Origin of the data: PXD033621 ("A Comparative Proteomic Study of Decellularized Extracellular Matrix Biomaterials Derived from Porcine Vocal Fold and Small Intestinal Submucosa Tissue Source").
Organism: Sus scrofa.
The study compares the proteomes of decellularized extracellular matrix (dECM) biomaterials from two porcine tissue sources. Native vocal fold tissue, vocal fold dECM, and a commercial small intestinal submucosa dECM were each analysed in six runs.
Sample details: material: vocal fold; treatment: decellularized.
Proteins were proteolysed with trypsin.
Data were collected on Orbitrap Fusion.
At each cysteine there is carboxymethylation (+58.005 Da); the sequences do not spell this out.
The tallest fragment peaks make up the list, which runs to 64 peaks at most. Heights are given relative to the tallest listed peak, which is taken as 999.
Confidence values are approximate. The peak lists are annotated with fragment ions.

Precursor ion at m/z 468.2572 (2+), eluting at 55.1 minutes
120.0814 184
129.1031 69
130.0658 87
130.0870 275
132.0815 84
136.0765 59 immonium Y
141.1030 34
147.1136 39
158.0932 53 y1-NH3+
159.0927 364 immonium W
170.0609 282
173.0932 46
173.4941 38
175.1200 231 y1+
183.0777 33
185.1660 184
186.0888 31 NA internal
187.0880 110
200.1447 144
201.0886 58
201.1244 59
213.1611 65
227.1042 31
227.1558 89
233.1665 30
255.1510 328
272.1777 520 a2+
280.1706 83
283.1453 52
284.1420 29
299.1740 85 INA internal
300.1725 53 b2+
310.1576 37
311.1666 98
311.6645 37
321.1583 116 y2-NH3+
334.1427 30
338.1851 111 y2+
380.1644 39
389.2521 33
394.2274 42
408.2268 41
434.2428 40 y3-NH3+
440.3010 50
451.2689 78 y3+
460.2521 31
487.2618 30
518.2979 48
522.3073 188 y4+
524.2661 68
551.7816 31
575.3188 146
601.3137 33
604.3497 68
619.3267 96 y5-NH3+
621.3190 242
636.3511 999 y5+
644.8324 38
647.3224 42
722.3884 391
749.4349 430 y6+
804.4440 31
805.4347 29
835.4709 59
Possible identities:
#1 WINALYR - 0.99
Mods: none
Formula: C45H66N12O10
Theoretical neutral mass: 934.5025 Da
Mass error: -2.8 ppm
Intensity explained: 46%
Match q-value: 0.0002
Protein: Sushi domain-containing protein (CD55, A0A8D1VVP0)
Protein positions: 725-731
Precursor neutral mass: 934.500 Da
Stretches of unproven order: none